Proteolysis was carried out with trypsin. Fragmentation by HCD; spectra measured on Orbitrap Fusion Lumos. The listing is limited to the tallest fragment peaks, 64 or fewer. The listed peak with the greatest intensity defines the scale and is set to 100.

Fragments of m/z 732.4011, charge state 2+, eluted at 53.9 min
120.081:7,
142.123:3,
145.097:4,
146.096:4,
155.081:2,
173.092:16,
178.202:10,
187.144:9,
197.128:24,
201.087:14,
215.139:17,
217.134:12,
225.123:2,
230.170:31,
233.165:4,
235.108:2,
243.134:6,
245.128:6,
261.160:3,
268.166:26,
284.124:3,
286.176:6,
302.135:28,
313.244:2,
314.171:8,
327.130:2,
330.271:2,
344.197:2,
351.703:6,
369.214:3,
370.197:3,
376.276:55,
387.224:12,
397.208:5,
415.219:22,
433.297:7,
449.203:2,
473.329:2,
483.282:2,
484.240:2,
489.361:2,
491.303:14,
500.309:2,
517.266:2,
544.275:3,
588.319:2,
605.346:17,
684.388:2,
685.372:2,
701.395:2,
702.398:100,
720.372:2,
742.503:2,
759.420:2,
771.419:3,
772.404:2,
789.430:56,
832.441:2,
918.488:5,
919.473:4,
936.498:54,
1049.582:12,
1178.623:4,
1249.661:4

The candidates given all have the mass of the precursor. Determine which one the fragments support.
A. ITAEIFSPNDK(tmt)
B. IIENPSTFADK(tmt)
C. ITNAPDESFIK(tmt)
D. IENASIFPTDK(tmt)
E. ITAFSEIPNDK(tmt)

Best fit: A
A count of matched b and y ions gives 12 for A, 2 for B, 4 for C, 3 for D and 8 for E.

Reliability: very strong, 99%
Annotation: 376.276 [y1], 491.303 [y2], 605.346 [y3], 702.398 [y4], 789.430 [y5], 936.498 [y6], 1049.582 [y7], 1178.623 [y8], 1249.661 [y9], 215.139 [b2], 286.176 [b3], 415.219 [b4], 588.319 [y3-NH3], 684.388 [y4-H2O], 685.372 [y4-NH3], 771.419 [y5-H2O], 772.404 [y5-NH3], 918.488 [y6-H2O], 919.473 [y6-NH3], 197.128 [b2-H2O], 268.166 [b3-H2O], 397.208 [b4-H2O], 187.144 [a2], 387.224 [a4], 145.097 [int. TA-CO], 155.081 [int. TA-H2O], 173.092 [int. TA], 201.087 [int. AE], 225.123 [int. EI-H2O], 233.165 [int. IF-CO], 235.108 [int. FS], 243.134 [int. EI], 261.160 [int. IF], 284.124 [int. TAE-H2O], 302.135 [int. TAE], 314.171 [int. AEI], 327.130 [int. PND], 120.081 [imm F], 230.170 [tag ion]